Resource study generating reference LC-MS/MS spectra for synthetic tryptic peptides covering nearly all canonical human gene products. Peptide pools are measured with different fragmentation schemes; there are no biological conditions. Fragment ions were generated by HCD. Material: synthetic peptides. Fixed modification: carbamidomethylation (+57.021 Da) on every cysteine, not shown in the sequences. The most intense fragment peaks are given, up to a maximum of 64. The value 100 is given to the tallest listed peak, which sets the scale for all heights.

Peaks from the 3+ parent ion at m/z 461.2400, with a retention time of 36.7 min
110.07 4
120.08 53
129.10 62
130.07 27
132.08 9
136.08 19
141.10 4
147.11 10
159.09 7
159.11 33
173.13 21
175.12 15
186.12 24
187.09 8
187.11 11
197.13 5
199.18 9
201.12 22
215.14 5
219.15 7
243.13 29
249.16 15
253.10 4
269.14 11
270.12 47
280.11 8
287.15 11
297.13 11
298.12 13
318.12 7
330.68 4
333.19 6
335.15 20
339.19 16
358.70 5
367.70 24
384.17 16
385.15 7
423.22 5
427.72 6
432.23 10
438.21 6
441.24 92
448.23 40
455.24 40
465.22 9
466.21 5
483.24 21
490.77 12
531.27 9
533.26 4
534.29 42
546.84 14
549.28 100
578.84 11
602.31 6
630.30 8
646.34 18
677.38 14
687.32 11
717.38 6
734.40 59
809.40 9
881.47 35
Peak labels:
mz,ion
175.12,y1
335.15,y2
448.23,y3
549.28,y4
677.38,y5
339.19,y5^2
734.40,y6
367.70,y6^2
881.47,y7
441.24,y7^2
490.77,y8^2
534.29,y9^2
318.12,y2-17
531.27,y4-18
330.68,y5-17^2
717.38,y6-17
358.70,y6-18^2
432.23,y7-18^2
297.13,b2-18
298.12,b2-17
384.17,b3-18
385.15,b3-17
483.24,b4-18
630.30,b5-18
687.32,b6-18
287.15,a2
455.24,precursor-18^3
159.11,int SV-28
186.12,int GK
187.11,int SV
197.13,int TL-18
215.14,int TL
333.19,int FGK
120.08,imm F
159.09,imm W
Top candidate: QWSVFGKTLCR (confidence 0.99)
Formula: C62H96N18O16S; Intensity explained: 66%; Order not fixed by the main ion series: Q1-W2